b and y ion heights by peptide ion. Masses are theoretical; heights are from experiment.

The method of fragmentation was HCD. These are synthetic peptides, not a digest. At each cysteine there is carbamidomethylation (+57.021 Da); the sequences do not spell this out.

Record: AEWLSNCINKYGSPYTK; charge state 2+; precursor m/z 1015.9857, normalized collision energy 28
* m/z 915.946, Int. 999 y15^2
* m/z 508.277, Int. 932 y4
* m/z 387.166, Int. 783 b3
* m/z 766.364, Int. 513 y13^2
* m/z 822.906, Int. 500 y14^2
* m/z 652.330, Int. 459 y6
* m/z 1057.531, Int. 459 y9
* m/z 1531.721, Int. 378 y13
* m/z 815.393, Int. 364 y7
* m/z 248.160, Int. 270 y2
* m/z 1523.695, Int. 270 b13
* m/z 500.250, Int. 216 b4
* m/z 1444.689, Int. 203 y12
* m/z 1170.615, Int. 189 y10
* m/z 1330.646, Int. 189 y11
* m/z 943.488, Int. 175 y8
* m/z 1379.641, Int. 175 b11
* m/z 980.467, Int. 162 y16^2
* m/z 587.282, Int. 135 b5
* m/z 595.309, Int. 135 y5
* m/z 861.356, Int. 135 b7
* m/z 201.087, Int. 108 b2
* m/z 147.113, Int. 95 y1
* m/z 942.933, Int. 95 b16^2
* m/z 974.440, Int. 95 b8
* m/z 722.848, Int. 54 y12^2
* m/z 1216.578, Int. 54 b10
* m/z 1436.663, Int. 40 b12
* m/z 1644.805, Int. 40 y14
* m/z 411.224, Int. 27 y3

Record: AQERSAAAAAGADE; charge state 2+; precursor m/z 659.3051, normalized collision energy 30
* m/z 263.087, Int. 999 y2
* m/z 856.427, Int. 909 b9
* m/z 927.464, Int. 729 b10
* m/z 785.390, Int. 500 b8
* m/z 428.717, Int. 480 b9^2
* m/z 1055.523, Int. 410 b12
* m/z 492.746, Int. 380 b11^2
* m/z 984.486, Int. 320 b11
* m/z 464.236, Int. 310 b10^2
* m/z 393.199, Int. 250 b8^2
* m/z 462.183, Int. 250 y5
* m/z 391.146, Int. 200 y4
* m/z 714.353, Int. 200 b7
* m/z 148.060, Int. 180 y1
* m/z 200.103, Int. 130 b2
* m/z 334.124, Int. 100 y3
* m/z 533.220, Int. 100 y6
* m/z 643.316, Int. 100 b6
* m/z 1170.550, Int. 60 b13
* m/z 604.257, Int. 50 y7

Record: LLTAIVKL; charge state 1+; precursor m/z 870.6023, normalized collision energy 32
* m/z 399.260, Int. 999 b4
* m/z 512.344, Int. 519 b5
* m/z 260.197, Int. 320 y2
* m/z 328.223, Int. 280 b3
* m/z 227.175, Int. 230 b2
* m/z 611.413, Int. 200 b6
* m/z 359.265, Int. 160 y3
* m/z 472.349, Int. 90 y4
* m/z 644.434, Int. 80 y6
* m/z 543.386, Int. 60 y5
* m/z 757.518, Int. 60 y7

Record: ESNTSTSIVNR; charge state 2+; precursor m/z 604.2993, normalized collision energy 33
* m/z 776.426, Int. 999 y7
* m/z 689.394, Int. 769 y6
* m/z 588.346, Int. 549 y5
* m/z 877.474, Int. 490 y8
* m/z 388.230, Int. 300 y3
* m/z 501.314, Int. 210 y4
* m/z 289.162, Int. 180 y2
* m/z 991.517, Int. 180 y9
* m/z 175.119, Int. 130 y1
* m/z 217.082, Int. 70 b2
* m/z 331.125, Int. 30 b3
* m/z 1078.549, Int. 30 y10
* m/z 432.173, Int. 20 b4

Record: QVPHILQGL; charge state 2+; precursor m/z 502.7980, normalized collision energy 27
* m/z 777.462, Int. 999 y7
* m/z 189.123, Int. 679 y2
* m/z 132.102, Int. 410 y1
* m/z 688.414, Int. 320 b6
* m/z 228.134, Int. 280 b2
* m/z 317.182, Int. 220 y3
* m/z 816.473, Int. 200 b7
* m/z 575.330, Int. 130 b5
* m/z 873.494, Int. 120 b8
* m/z 430.266, Int. 80 y4
* m/z 437.251, Int. 60 b8^2
* m/z 408.740, Int. 50 b7^2
* m/z 462.246, Int. 50 b4
* m/z 543.350, Int. 50 y5
* m/z 680.409, Int. 50 y6
* m/z 344.711, Int. 40 b6^2
* m/z 876.530, Int. 30 y8
* m/z 288.169, Int. 20 b5^2

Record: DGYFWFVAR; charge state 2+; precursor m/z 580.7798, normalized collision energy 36
* m/z 678.372, Int. 999 y5
* m/z 825.441, Int. 799 y6
* m/z 492.293, Int. 639 y4
* m/z 336.119, Int. 230 b3
* m/z 175.119, Int. 220 y1
* m/z 345.224, Int. 150 y3
* m/z 246.156, Int. 120 y2
* m/z 988.504, Int. 50 y7
* m/z 173.056, Int. 40 b2

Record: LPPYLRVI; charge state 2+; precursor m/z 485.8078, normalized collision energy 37
* m/z 760.472, Int. 999 y6
* m/z 663.419, Int. 180 y5
* m/z 380.739, Int. 150 y6^2
* m/z 429.266, Int. 130 y7^2
* m/z 500.355, Int. 90 y4
* m/z 211.144, Int. 50 b2
* m/z 857.524, Int. 50 y7
* m/z 387.271, Int. 30 y3
* m/z 584.344, Int. 10 b5

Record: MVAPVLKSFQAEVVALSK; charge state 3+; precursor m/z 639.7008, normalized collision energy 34
* m/z 231.116, Int. 999 b2
* m/z 808.475, Int. 549 y15^2
* m/z 1178.642, Int. 390 y11
* m/z 843.993, Int. 360 y16^2
* m/z 234.145, Int. 320 y2
* m/z 710.414, Int. 320 y13^2
* m/z 418.266, Int. 280 y4
* m/z 302.153, Int. 260 b3
* m/z 517.334, Int. 240 y5
* m/z 816.483, Int. 210 y8
* m/z 653.872, Int. 190 y12^2
* m/z 347.229, Int. 180 y3
* m/z 616.403, Int. 160 y6
* m/z 147.113, Int. 150 y1
* m/z 745.445, Int. 150 y7
* m/z 759.948, Int. 150 y14^2
* m/z 1091.609, Int. 140 y10
* m/z 1306.737, Int. 130 y12
* m/z 944.541, Int. 90 y9
* m/z 1419.821, Int. 60 y13
* m/z 893.527, Int. 40 y17^2
* m/z 551.310, Int. 30 b10^2
* m/z 586.828, Int. 20 b11^2
* m/z 651.350, Int. 20 b12^2
* m/z 1172.650, Int. 20 b11

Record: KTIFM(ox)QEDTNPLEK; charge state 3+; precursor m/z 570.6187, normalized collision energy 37
* m/z 486.292, Int. 999 y4
* m/z 490.302, Int. 490 b4
* m/z 816.410, Int. 390 y7
* m/z 147.113, Int. 370 y1
* m/z 343.234, Int. 330 b3
* m/z 276.155, Int. 290 y2
* m/z 701.383, Int. 280 y6
* m/z 600.335, Int. 150 y5
* m/z 230.150, Int. 130 b2
* m/z 389.239, Int. 110 y3
* m/z 637.338, Int. 110 b5
* m/z 319.173, Int. 100 b5^2
* m/z 945.452, Int. 90 y8
* m/z 243.650, Int. 60 y4^2
* m/z 765.396, Int. 60 b6
* m/z 1073.511, Int. 30 y9
* m/z 1009.466, Int. 20 b8
* m/z 537.259, Int. 10 y9^2